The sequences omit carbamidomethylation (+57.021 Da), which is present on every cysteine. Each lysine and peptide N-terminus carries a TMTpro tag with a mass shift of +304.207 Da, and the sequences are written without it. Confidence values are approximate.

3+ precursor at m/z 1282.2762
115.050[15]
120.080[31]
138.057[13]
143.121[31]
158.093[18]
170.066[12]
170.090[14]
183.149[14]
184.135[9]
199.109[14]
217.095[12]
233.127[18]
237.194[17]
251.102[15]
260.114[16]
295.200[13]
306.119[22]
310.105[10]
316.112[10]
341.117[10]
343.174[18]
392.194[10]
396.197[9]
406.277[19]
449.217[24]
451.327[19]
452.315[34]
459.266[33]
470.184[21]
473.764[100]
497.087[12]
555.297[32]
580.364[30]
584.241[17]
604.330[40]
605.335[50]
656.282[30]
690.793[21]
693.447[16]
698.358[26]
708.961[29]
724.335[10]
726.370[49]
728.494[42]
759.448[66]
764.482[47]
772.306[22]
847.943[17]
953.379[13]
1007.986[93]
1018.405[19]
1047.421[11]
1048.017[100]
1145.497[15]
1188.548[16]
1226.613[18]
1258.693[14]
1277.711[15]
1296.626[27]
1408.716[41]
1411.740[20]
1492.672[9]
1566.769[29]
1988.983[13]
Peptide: AFVHWYVGEGMEEGEFSEAREDM(ox)AALEK picked at isotope +3
Estimated confidence: 0.45
Alternative assignments: AFVHWYVGEGM(ox)EEGEFSEAREDMAALEK picked at isotope +3, 0.25; something unlisted, 0.30
Observed mass: 3843.807 Da (M+3 peak)
Ions assigned under the best match:
115.050[15] = ?
120.080[31] = imm. F
138.057[13] = ?
143.121[31] = ?
158.093[18] = ?
170.066[12] = ?
170.090[14] = ?
183.149[14] = ?
184.135[9] = ?
199.109[14] = ?
217.095[12] = ?
233.127[18] = ?
237.194[17] = ?
251.102[15] = ?
260.114[16] = ?
295.200[13] = ?
306.119[22] = ?
310.105[10] = ?
316.112[10] = ?
341.117[10] = ?
343.174[18] = ?
392.194[10] = ?
396.197[9] = ?
406.277[19] = ?
449.217[24] = ?
451.327[19] = y1
452.315[34] = ?
459.266[33] = ?
470.184[21] = ?
473.764[100] = ?
497.087[12] = ?
555.297[32] = ?
580.364[30] = y2
584.241[17] = ?
604.330[40] = b7(2+)
605.335[50] = ?
656.282[30] = ?
690.793[21] = ?
693.447[16] = y3
698.358[26] = ?
708.961[29] = ?
724.335[10] = ?
726.370[49] = ?
728.494[42] = ?
759.448[66] = b4
764.482[47] = y4
772.306[22] = ?
847.943[17] = ?
953.379[13] = ?
1007.986[93] = ?
1018.405[19] = ?
1047.421[11] = ?
1048.017[100] = ?
1145.497[15] = ?
1188.548[16] = ?
1226.613[18] = y8
1258.693[14] = ?
1277.711[15] = ?
1296.626[27] = ?
1408.716[41] = ?
1411.740[20] = ?
1492.672[9] = ?
1566.769[29] = ?
1988.983[13] = ?

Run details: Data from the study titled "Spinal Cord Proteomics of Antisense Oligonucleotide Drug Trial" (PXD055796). The origin of the sample is Homo sapiens. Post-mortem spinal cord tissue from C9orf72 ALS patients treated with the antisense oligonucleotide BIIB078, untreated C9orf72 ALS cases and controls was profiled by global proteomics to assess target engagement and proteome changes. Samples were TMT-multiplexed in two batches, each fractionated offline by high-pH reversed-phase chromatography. Sample details: run type: fraction series; material: spinal cord tissue; extract: high-pH reversed-phase peptide fraction; fraction: 62. For digestion, trypsin was used. How were the spectra acquired? On Orbitrap Astral, using HCD.